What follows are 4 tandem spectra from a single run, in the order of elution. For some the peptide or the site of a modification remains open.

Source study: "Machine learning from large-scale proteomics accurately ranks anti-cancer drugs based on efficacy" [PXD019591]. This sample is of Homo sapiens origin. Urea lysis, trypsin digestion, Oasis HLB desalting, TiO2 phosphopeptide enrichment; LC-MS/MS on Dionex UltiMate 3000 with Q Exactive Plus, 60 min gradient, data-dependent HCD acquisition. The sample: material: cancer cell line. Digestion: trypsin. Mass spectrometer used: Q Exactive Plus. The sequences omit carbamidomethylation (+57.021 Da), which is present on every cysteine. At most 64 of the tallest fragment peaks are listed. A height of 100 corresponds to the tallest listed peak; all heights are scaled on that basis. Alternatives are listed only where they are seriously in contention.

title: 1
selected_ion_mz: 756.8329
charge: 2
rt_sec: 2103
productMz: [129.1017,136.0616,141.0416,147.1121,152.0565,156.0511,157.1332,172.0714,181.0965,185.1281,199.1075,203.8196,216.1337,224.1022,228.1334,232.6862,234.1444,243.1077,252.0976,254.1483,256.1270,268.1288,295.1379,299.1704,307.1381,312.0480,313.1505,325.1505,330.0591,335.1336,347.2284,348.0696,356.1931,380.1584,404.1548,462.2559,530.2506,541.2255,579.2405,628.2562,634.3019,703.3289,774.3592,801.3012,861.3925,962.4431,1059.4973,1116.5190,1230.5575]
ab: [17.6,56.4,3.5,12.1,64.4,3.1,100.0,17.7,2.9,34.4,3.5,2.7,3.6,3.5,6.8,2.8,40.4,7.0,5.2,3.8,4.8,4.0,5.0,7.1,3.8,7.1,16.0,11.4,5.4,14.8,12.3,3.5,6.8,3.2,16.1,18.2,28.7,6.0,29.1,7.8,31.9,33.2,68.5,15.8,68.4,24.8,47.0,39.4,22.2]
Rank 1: AINGPTSAS(+79.97)GDDISK [99%]
Mods: phosphorylation on S9 | Backbone bonds with an ion: 9 of 14 | Measured neutral mass: 1511.651 Da
Fragment annotation:
* 129.1017 = y1-H2O
* 147.1121 = y1
* 157.1332 = a2
* 172.0714 = int(NG)
* 181.0965 = int(PT-H2O)
* 185.1281 = b2
* 199.1075 = int(PT)
* 216.1337 = y2-H2O
* 228.1334 = int(IN)
* 234.1444 = y2
* 256.1270 = int(GPT)
* 299.1704 = b3
* 347.2284 = y3
* 356.1931 = b4
* 462.2559 = y4
* 530.2506 = y11-H3PO4++
* 579.2405 = y11++
* 634.3019 = y6
* 703.3289 = y7-H3PO4
* 774.3592 = y8-H3PO4
* 801.3012 = y7
* 861.3925 = y9-H3PO4
* 962.4431 = y10-H3PO4
* 1059.4973 = y11-H3PO4
* 1116.5190 = y12-H3PO4
* 1230.5575 = y13-H3PO4

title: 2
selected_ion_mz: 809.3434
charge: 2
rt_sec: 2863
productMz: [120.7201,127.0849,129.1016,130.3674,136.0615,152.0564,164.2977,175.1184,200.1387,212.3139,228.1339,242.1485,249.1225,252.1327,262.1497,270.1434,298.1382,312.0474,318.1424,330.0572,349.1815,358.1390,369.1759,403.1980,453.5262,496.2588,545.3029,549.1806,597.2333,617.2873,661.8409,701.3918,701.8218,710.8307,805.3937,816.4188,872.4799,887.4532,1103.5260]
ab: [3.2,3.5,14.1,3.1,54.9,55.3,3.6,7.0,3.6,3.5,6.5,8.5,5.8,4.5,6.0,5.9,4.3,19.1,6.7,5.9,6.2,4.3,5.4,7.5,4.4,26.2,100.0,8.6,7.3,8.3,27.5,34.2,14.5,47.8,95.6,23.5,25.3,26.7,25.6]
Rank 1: S(+79.97)SLM(+15.99)DTADGVPVSSR [55%] or SS(+79.97)LM(+15.99)DTADGVPVSSR [45%]
The site of the modification is ambiguous.
Measured neutral mass: 1616.672 Da
Fragment annotation for the leading candidate:
* 175.1184 = y1
* 262.1497 = y2
* 270.1434 = b3-H3PO4
* 349.1815 = y3
* 369.1759 = int(DGVP)
* 545.3029 = y5
* 701.3918 = y7
* 816.4188 = y8
* 887.4532 = y9
* 1103.5260 = y11

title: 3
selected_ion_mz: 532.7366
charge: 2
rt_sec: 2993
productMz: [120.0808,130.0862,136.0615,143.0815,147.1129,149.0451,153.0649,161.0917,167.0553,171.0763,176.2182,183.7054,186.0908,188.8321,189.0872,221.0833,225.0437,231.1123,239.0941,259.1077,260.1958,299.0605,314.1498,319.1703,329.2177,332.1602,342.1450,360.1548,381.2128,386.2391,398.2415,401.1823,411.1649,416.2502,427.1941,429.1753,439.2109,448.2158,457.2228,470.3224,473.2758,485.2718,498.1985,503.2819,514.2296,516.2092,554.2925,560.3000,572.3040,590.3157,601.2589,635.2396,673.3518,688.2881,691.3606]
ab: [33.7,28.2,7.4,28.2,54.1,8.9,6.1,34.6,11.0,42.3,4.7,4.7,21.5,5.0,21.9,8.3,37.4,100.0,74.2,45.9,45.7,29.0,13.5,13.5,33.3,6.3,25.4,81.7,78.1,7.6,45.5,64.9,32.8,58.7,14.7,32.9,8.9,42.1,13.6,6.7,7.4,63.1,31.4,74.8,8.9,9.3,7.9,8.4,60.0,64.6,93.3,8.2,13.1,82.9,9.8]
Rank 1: QFTSSSS(+79.97)IK [95%]
Mods: phosphorylation on S7 | Backbone bonds with an ion: 6 of 8 | Measured neutral mass: 1063.459 Da
Fragment annotation:
* 120.0808 = imm(F)
* 130.0862 = y1-NH3
* 147.1129 = y1
* 161.0917 = int(TS-CO)
* 171.0763 = int(TS-H2O)
* 189.0872 = int(TS)
* 259.1077 = b2-NH3
* 260.1958 = y2
* 329.2177 = y3-H3PO4
* 360.1548 = b3-NH3
* 416.2502 = y4-H3PO4
* 427.1941 = y3
* 503.2819 = y5-H3PO4
* 514.2296 = y4
* 590.3157 = y6-H3PO4
* 601.2589 = y5
* 688.2881 = y6
* 691.3606 = y7-H3PO4

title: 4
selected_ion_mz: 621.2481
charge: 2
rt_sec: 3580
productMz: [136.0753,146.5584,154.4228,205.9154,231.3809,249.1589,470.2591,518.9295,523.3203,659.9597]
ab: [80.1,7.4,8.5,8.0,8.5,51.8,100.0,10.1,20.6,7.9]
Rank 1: YLS(+79.97)FT(+79.97)PPEK [55%] or Y(+79.97)LS(+79.97)FTPPEK [5%] or something else [40%]
The site of the modification is ambiguous.
Measured neutral mass: 1240.482 Da
Fragment annotation for the leading candidate:
* 136.0753 = imm(Y)
* 249.1589 = a2
* 470.2591 = y4